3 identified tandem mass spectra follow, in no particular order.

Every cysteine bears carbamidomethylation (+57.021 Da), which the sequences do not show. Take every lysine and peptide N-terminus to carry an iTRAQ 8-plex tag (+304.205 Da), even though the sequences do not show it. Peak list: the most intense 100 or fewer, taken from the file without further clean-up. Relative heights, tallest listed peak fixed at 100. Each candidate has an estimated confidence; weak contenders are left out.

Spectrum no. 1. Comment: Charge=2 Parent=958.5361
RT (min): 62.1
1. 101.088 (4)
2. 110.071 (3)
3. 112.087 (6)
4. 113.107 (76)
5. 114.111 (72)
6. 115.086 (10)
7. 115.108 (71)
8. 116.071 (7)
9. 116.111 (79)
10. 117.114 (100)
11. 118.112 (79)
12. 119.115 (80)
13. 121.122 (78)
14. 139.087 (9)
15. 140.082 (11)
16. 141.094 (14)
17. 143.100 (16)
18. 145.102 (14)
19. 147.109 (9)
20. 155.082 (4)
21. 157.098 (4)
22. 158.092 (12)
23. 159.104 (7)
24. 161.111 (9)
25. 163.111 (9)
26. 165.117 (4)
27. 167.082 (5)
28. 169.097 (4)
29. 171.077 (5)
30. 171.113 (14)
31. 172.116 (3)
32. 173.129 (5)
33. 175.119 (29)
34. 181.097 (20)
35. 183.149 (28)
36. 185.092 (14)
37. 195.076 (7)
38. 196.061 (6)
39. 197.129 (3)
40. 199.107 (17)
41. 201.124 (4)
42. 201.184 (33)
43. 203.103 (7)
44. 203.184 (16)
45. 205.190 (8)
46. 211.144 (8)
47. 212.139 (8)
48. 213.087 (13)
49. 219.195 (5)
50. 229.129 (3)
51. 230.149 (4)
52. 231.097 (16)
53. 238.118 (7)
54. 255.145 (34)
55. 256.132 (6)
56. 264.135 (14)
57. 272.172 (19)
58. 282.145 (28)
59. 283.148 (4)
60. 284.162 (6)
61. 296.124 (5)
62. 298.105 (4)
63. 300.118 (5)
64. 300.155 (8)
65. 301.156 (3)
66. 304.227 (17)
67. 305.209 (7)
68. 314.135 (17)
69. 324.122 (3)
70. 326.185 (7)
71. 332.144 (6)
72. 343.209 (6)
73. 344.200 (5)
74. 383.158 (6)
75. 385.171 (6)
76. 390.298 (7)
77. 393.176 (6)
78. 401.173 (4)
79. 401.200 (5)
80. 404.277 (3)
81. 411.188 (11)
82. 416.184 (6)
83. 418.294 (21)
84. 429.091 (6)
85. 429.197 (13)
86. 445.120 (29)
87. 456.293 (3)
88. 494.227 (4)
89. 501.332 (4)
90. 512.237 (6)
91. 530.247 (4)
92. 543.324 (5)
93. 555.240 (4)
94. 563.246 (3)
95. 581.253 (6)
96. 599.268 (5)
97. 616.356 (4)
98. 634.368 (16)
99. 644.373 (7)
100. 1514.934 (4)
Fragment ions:
ion	m/z
y1	175.119
y2	272.172
y3	343.209
y4	456.293
y5	543.324
y6	644.373
b1	418.294
b3	634.368
y1-NH3	158.092
y2-NH3	255.145
y3-NH3	326.185
b2-H2O	501.332
b3-H2O	616.356
a1	390.298
int. PTT-H2O	282.145
int. TDP-H2O	296.124
int. PTT	300.155
int. TDP	314.135
int. TTE	332.144
int. PTTE	429.197
int. PTTET	530.247
immonium R-NH3	112.087
intact tag	305.209
reporter	113.107
reporter	114.111
reporter	115.108
reporter	116.111
reporter	117.114
reporter	118.112
reporter	119.115
reporter	121.122
int. PTT-H2O isotope	283.148
int. PTT isotope	301.156
Peptide candidates:
1. LTDPIPTTETSIAPR, probability 0.99
Mass error: +0.4 ppm
Explained intensity: 61%
Cleavages seen: 8 of 14
Residues the ladder does not order: T2-D3, P4-E9

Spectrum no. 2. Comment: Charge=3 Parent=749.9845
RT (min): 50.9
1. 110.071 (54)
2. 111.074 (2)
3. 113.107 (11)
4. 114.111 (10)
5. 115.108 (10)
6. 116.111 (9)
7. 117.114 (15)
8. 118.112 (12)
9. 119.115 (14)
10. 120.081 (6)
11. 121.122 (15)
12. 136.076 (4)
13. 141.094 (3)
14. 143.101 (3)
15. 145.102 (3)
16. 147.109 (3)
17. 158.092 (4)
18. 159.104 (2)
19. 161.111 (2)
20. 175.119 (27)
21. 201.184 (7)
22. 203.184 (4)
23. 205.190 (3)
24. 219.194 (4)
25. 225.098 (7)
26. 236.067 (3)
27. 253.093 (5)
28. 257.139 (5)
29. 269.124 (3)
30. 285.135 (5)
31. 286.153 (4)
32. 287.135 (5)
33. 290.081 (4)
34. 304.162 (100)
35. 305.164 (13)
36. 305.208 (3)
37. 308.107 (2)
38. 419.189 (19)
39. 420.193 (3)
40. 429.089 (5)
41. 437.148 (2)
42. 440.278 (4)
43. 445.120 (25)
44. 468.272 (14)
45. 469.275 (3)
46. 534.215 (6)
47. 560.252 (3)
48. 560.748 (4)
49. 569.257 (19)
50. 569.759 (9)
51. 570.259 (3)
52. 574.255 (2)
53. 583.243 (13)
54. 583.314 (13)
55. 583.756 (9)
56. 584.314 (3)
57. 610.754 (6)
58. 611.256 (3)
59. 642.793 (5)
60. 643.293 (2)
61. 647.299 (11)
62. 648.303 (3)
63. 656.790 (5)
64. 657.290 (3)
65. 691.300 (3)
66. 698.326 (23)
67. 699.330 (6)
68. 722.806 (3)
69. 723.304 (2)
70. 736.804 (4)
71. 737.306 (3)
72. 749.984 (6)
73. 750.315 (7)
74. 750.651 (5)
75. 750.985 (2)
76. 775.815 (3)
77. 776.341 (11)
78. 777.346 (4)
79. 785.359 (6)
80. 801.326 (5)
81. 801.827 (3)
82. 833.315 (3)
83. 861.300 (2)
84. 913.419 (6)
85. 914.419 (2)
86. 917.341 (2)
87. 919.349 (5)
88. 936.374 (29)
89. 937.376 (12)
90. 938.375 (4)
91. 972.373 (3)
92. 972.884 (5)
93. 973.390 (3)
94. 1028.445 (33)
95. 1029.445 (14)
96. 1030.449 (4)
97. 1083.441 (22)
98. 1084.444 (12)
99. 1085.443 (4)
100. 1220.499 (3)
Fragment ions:
ion	m/z
y1	175.119
y2	304.162
y3	419.189
y4	534.215
y5	647.299
y6	776.341
y7	936.374
y8	1083.441
y9	1220.499
y9 2+	610.754
y12 2+	775.815
y13 2+	833.315
b1	468.272
b3	698.326
b4	785.359
b5	913.419
b6	1028.445
b8 2+	656.790
b9 2+	736.804
b10 2+	801.326
b13 2+	972.884
y1-NH3	158.092
y2-H2O	286.153
y2-NH3	287.135
y7-NH3	919.349
b7-H2O 2+	574.255
a1	440.278
p 3+	749.984
int. DH-CO	225.098
int. DH	253.093
int. HF-CO	257.139
int. HF	285.135
int. CE	290.081
int. FC	308.107
int. FCE	437.148
immonium H	110.071
immonium Y	136.076
intact tag	305.208
reporter	113.107
reporter	114.111
reporter	115.108
reporter	116.111
reporter	117.114
reporter	118.112
reporter	119.115
reporter	121.122
immonium H isotope	111.074
y2 isotope	305.164
y3 isotope	420.193
b1 isotope	469.275
y9 2+ isotope	611.256
y5 isotope	648.303
b8 2+ isotope	657.290
b3 isotope	699.330
b9 2+ isotope	737.306
p 3+ isotope	750.315
p 3+ 2nd isotope	750.651
p 3+ 3rd isotope	750.985
y6 isotope	777.346
b10 2+ isotope	801.827
b5 isotope	914.419
y7 isotope	937.376
y7 2nd isotope	938.375
b13 2+ isotope	973.390
b6 isotope	1029.445
b6 2nd isotope	1030.449
y8 isotope	1084.444
y8 2nd isotope	1085.443
Peptide candidates:
1. YDDSQDHFCELDDER, probability 0.99
Mass error: -0.6 ppm
Explained intensity: 79%
Cleavages seen: 14 of 14
Residues the ladder does not order: none

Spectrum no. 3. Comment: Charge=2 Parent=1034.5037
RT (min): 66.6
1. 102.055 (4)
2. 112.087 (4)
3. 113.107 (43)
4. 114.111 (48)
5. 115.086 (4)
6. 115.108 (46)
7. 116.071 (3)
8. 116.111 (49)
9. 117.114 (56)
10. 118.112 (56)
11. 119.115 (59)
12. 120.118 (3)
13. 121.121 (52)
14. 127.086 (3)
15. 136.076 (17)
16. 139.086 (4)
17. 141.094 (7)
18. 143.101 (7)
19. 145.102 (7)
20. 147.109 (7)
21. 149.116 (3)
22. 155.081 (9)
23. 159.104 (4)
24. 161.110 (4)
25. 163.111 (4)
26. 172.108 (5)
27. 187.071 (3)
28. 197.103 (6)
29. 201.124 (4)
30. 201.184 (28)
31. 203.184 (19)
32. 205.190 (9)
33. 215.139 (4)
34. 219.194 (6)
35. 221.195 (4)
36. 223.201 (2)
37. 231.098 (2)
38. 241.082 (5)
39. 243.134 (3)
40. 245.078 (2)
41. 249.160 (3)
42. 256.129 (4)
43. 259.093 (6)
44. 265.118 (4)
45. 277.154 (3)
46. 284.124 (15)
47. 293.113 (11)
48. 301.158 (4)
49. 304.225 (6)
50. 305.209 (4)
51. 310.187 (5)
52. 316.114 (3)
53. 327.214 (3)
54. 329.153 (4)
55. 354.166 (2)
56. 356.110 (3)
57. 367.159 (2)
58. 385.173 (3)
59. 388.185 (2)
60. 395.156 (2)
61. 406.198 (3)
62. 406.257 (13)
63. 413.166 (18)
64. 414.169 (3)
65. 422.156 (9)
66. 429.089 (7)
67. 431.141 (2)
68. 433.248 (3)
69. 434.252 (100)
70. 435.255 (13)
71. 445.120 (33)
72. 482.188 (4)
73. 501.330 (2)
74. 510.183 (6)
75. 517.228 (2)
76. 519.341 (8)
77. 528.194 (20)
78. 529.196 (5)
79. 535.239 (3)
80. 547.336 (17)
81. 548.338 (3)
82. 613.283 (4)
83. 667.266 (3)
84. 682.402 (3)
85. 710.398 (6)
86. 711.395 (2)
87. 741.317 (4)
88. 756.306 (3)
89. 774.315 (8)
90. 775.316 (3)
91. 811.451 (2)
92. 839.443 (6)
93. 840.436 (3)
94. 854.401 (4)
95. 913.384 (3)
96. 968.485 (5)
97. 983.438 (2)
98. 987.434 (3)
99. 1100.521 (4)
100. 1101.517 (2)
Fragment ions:
ion	m/z
y7	774.315
y9	987.434
y10	1100.521
b1	434.252
b2	547.336
b3	710.398
b4	839.443
b5	968.485
y7-H2O	756.306
y8-NH3	913.384
a1	406.257
a2	519.341
a3	682.402
a4	811.451
int. PGE	284.124
int. GEE	316.114
int. LGR	327.214
int. IYE-H2O	388.185
int. IYE	406.198
int. PGEE	413.166
int. YEE	422.156
int. GEED	431.141
int. PGEED	528.194
int. IYEE	535.239
immonium E	102.055
immonium R-NH3	112.087
immonium Y	136.076
intact tag	305.209
reporter	113.107
reporter	114.111
reporter	115.108
reporter	116.111
reporter	117.114
reporter	118.112
reporter	119.115
reporter	120.118
reporter	121.121
int. PGEE isotope	414.169
b1 isotope	435.255
int. PGEED isotope	529.196
b2 isotope	548.338
b3 isotope	711.395
y7 isotope	775.316
b4 isotope	840.436
y10 isotope	1101.517
Peptide candidates:
1. EIYEELGRPGEEDLD, probability 0.99
Mass error: -1.1 ppm
Explained intensity: 71%
Cleavages seen: 7 of 14
Residues the ladder does not order: G7-R8, P9-D15

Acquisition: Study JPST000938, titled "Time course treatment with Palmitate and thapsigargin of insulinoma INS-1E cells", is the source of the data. The sample originates from Rattus rattus. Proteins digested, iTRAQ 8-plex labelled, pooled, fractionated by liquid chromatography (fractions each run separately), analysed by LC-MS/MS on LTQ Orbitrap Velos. The enzyme used for digestion was trypsin. Setup: LTQ Orbitrap Velos, HCD.